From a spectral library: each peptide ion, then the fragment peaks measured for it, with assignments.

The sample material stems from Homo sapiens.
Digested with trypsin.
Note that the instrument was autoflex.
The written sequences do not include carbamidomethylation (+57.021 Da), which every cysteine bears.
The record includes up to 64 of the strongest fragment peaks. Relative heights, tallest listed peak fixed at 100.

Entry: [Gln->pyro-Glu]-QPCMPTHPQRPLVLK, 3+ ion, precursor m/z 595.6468
[247.1430,4],[278.1116,4],[336.1642,5] "PTH internal",[345.2203,7],[347.6781,4],
[353.1890,4],[369.1200,80] "b3+",[371.1174,4],[377.1901,5],[406.1408,4],
[438.7290,4],[472.1632,4],[475.8064,12] "y8++",[482.7774,4],[514.2913,6],
[521.1099,4],[526.2907,4],[526.6129,4],[542.9865,4],[544.3358,11] "y9++",
[546.3469,5],[556.9455,5],[559.6443,5],[570.3336,5],[570.8353,10],
[573.7729,5],[585.8546,4] "y10-H2O++",[586.2439,7],[591.7562,5],[597.4073,4],
[608.7707,4] "b10++",[634.3806,4] "y11-H2O++",[634.8740,9] "y11-NH3++",[643.3857,100] "y11++",[645.3975,4],
[650.3206,4],[652.2854,4],[657.2994,4] "b11++",[659.3312,6],[691.4217,7] "PQRPLV internal",
[695.3455,4],[703.8790,4],[704.3311,4],[708.9081,28] "y12++",[710.4017,7],
[713.8297,5] "b12++",[733.8506,4],[759.9261,4],[763.8724,15],[779.3806,4],
[780.3939,4],[780.4160,6] "y13-NH3++",[783.4114,5],[788.9203,19] "y13++",[808.3320,5],
[819.9213,6] "b14++",[822.5165,4],[836.3184,4],[866.4333,4],[876.4556,4],
[914.4526,4],[950.6131,39] "y8+",[1026.5718,5],[1087.6744,6] "y9+"
How sure: 0.99

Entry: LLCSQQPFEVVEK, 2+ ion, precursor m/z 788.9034
[227.1771,9] "b2+",[276.1518,10] "y2+",[329.1405,7],[332.1231,5],[359.1862,5],
[375.2219,13] "y3+",[376.1289,9] "CSQ internal",[387.2042,11] "b3+",[414.2053,5],[469.1460,6],
[474.2369,15] "b4+",[474.2885,7] "y4+",[491.2613,12],[504.1873,21] "CSQQ internal",[575.2758,6],
[584.2835,12] "b5-H2O+",[602.2916,8] "b5+",[602.3146,5],[603.3385,5] "y5+",[619.3144,12],
[622.3101,10],[659.3196,14],[667.3065,12] "y11-NH3++",[675.8138,16] "y11++",[676.3224,21],
[702.3570,5] "a6+",[724.3595,6],[729.3506,7],[730.3532,28] "b6+",[732.8713,8],
[733.3593,8],[750.3724,19],[750.8692,44],[758.3613,5],[766.3716,8],
[767.8052,8],[781.3745,6],[781.8859,15],[790.8842,9],[798.3912,5],
[847.4541,100] "y7+",[872.4442,17],[873.4404,21],[877.4274,5],[958.5055,6] "y8-NH3+",
[964.4478,5],[964.5089,5],[975.5167,34] "y8+",[976.4186,8],[976.5047,15],
[977.5199,9],[979.4589,5],[1001.4922,5],[1065.5359,6],[1071.9806,5],
[1086.5498,11] "y9-NH3+",[1103.5740,13] "y9+",[1151.5665,11],[1186.5701,5],[1190.6107,34] "y10+",
[1192.5924,5],[1203.5920,7],[1222.6168,9],[1350.6305,9] "y11+"
How sure: 0.99

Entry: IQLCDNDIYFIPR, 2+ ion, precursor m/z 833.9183
[185.0919,20],[200.1846,17],[208.0962,16],[213.1608,18],[242.1471,14] "b2+",
[255.1433,14] "y2-NH3+",[272.1661,15],[272.1791,13],[311.1274,15],[313.1829,16],
[385.2558,22] "y3+",[393.1191,13],[411.1333,13],[451.2303,20],[532.3242,62] "y4+",
[542.3066,20],[574.7711,12],[618.2115,20],[630.2920,14] "b5+",[635.2853,12],
[653.3336,15],[667.3070,28],[669.3499,29],[673.2504,12],[695.3813,28] "y5+",
[696.3840,32],[709.3182,13],[713.3386,20] "y11++",[713.9055,16],[714.3459,21],
[723.3161,30],[726.3660,100],[726.8286,18],[737.3508,12],[760.3437,12],
[761.3857,19],[761.8539,14],[768.8635,31] "y12-NH3++",[769.4366,13],[777.3719,15] "y12++",
[777.8732,17] "y12++ iso1",[809.4654,13],[817.3994,28],[825.3015,12],[825.4031,20] "precursor-NH3++",
[825.4420,14],[825.9089,51],[829.7536,12],[836.9175,12],[888.3969,54],
[890.4058,17],[899.5526,49],[923.4980,17] "y7+",[969.4746,14],[998.6101,14],
[1002.4865,13],[1035.5200,21],[1037.5331,15] "y8+",[1038.5521,31],[1126.5487,28],
[1152.5668,26] "y9+",[1227.7280,20],[1312.5900,30] "y10+",[1426.6829,17]
How sure: 0.99

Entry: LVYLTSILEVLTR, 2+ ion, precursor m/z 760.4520
[249.1561,18],[279.1333,15],[330.1631,15],[387.2604,12],[389.2561,13] "y3+",
[395.2679,12],[404.1688,23],[440.2835,15],[447.2627,13],[488.3187,11] "y4+",
[547.2962,15],[553.2693,12],[563.2854,16],[563.3603,13],[571.7190,19],
[575.7965,17],[579.8011,11],[611.7795,11],[617.3583,24] "y5+",[621.7075,23],
[621.8452,16],[630.5899,30],[633.2589,12],[639.7307,15],[641.3708,55],
[643.3631,21],[645.2733,16],[645.3654,14] "y11-H2O++",[649.7776,19],[663.4008,16],
[669.3182,12],[678.4017,12],[690.3747,13],[690.4286,18],[715.3352,11],
[720.3525,12],[725.1835,29],[730.4454,100] "y6+",[731.4720,14],[745.3189,21],
[762.8602,14],[773.4568,31],[812.5205,13],[815.4327,15],[833.4478,11],
[839.3610,16],[886.4370,14],[901.4842,14],[930.5623,18] "y8+",[937.4667,12],
[938.5201,11],[943.4806,14],[947.5312,13],[953.5967,13],[958.5823,16],
[973.5774,13],[987.4788,13],[1031.6029,14] "y9+",[1031.6182,13],[1032.6217,18],
[1032.6571,11],[1175.6017,12],[1308.7573,13],[1324.6490,16]
How sure: 0.99